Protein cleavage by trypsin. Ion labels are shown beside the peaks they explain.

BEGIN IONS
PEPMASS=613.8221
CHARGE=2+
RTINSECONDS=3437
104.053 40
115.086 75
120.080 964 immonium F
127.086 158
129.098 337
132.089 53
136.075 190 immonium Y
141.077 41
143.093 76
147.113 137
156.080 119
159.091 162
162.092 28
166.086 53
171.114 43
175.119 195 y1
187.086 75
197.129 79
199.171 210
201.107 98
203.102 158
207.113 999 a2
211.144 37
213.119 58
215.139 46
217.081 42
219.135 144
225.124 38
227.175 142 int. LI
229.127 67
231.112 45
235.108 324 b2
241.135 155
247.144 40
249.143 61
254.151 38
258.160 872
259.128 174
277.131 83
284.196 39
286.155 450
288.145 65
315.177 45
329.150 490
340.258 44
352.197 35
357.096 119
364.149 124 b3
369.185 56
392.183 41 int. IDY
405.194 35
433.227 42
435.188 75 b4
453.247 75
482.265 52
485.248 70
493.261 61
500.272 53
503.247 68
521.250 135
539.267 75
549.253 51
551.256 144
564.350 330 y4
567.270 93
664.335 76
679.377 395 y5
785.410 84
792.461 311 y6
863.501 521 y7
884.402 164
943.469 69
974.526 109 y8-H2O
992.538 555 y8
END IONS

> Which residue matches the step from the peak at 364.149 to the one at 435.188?
Gap of 71.039 observed, consistent with residue mass 71.037 for alanine (A).

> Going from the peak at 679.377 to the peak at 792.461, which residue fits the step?
Gap of 113.084 observed, consistent with residue mass 113.084 for leucine or isoleucine (L/I).

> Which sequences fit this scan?
- SFEAIDYLIR (0.99)